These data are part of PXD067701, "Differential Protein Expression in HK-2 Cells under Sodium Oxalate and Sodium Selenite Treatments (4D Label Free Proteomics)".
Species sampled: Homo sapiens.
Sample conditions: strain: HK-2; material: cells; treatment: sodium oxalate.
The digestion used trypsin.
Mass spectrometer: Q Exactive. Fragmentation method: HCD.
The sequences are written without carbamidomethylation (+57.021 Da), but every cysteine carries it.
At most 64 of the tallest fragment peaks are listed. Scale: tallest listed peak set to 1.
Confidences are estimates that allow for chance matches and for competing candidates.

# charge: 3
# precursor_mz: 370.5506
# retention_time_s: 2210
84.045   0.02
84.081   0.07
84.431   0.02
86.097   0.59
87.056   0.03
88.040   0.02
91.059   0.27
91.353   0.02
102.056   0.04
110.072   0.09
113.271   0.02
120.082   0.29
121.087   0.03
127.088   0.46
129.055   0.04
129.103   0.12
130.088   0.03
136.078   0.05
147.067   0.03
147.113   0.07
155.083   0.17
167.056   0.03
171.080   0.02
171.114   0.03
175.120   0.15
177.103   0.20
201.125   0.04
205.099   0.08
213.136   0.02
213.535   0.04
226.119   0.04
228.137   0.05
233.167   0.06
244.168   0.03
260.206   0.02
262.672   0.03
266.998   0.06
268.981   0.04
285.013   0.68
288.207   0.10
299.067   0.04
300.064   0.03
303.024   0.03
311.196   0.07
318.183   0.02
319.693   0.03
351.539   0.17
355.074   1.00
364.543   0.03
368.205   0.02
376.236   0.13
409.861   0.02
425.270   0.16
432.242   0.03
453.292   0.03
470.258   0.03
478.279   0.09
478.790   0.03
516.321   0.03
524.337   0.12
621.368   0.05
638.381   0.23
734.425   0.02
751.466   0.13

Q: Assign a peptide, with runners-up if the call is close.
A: GPGFINVHLR (confident, 99%)

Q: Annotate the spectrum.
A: 175.120 y1, 288.207 y2, 425.270 y3, 213.136 y3(2+), 524.337 y4, 262.672 y4(2+), 638.381 y5, 319.693 y5(2+), 751.466 y6, 376.236 y6(2+), 478.279 y8(2+), 155.083 b2, 127.088 a2, 364.543 p-H2O(3+), 177.103 int. GF-CO, 205.099 int. GF, 228.137 int. IN, 318.183 int. GFI, 86.097 imm. L/I, 87.056 imm. N, 110.072 imm. H, 120.082 imm. F, 121.087 imm. F 13C